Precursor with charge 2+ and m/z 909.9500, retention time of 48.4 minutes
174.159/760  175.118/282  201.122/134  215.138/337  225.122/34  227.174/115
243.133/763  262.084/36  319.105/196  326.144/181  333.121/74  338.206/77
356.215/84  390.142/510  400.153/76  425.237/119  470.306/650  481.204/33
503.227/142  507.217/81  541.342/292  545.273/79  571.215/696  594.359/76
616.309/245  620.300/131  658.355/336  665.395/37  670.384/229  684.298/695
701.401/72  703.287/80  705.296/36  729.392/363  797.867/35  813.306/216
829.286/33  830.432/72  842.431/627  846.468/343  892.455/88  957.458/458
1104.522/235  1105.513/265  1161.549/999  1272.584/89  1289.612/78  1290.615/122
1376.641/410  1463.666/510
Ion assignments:
1161.55	y11
243.13	b2
470.31	y4
842.43	y8
1463.67	y14
957.46	y9
1376.64	y13
215.14	a2
541.34	y5
175.12	y1
1104.52	y10
670.38	y6
201.12	int LS
1290.62	y12 isotope
425.24	b4-H2O
227.17	int LL
1272.58	y12-NH3
356.22	b3
1289.61	y12
338.21	b3-H2O
225.12	b2-H2O
Likeliest peptide: ELLSSQGFDGDEAPVVR
Confidence in the match: firm
PTMs: none
Theoretical neutral mass: 1817.8796 Da
Intensity explained: 53%
Bond coverage: 12 of 16
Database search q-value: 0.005
Neutral mass: 1817.885 Da

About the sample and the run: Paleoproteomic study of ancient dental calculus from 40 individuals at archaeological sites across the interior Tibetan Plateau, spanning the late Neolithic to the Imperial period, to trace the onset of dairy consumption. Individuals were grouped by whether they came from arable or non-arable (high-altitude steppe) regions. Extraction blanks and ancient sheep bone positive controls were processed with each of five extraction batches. The sample: extract: SP3 protein extraction, tryptic peptides. The sample was digested using trypsin. Instrument used: Q Exactive.